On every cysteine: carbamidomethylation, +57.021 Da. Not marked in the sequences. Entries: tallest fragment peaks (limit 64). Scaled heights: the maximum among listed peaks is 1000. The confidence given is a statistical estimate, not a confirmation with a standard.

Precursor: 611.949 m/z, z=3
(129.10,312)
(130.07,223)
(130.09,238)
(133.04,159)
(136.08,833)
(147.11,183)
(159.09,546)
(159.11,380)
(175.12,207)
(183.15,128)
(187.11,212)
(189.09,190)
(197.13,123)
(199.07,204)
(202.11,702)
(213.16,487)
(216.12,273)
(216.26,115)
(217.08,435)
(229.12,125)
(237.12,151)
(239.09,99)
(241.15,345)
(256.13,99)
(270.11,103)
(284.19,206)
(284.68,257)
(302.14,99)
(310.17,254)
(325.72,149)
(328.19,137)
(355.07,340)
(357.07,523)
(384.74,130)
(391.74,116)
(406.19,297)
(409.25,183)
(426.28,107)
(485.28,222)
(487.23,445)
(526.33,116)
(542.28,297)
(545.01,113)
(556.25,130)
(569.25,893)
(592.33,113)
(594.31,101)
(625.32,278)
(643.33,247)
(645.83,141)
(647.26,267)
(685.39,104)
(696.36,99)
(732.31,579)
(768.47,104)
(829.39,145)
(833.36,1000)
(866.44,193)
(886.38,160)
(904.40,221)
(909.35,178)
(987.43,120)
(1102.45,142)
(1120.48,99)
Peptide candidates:
1) [Delta:H(2)C(2)]-ITSVDTADTATYYCAR | fairly confident, 85%
Calculated mass: 1832.8251 Da | Intensity explained: 53% | Bond coverage: 12 of 15 | Species: Mus musculus | Order not shown by the fragments: I1-T2, V4-D5, C14-A15
Interpreted peaks: 175.12 is y1 +R, 406.19 is y3 +CA, 569.25 is y4 +Y, 732.31 is y5 +Y, 833.36 is y6 +T, 904.40 is y7 +A, 1120.48 is y9 +DT, 241.15 is b2 +[Delta:H(2)C(2)]-IT, 328.19 is b3 +S, 542.28 is b5 +VD, 643.33 is b6 +T, 829.39 is b8 +AD, 886.38 is y7-H2O, 987.43 is y8-H2O, 310.17 is b3-H2O, 409.25 is b4-H2O, 625.32 is b6-H2O, 696.36 is b7-H2O, 213.16 is a2, 159.11 is int SV-CO, 187.11 is int SV, 189.09 is int TS, 199.07 is int DT-H2O, 217.08 is int DT, 302.14 is int SVD, 133.04 is imm. C(cam), 136.08 is imm. Y

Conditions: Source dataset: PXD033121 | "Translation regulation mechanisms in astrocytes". The material is from Mus musculus. The digesting enzyme was trypsin. Tandem mass spectra were obtained on Q Exactive HF by means of HCD fragmentation.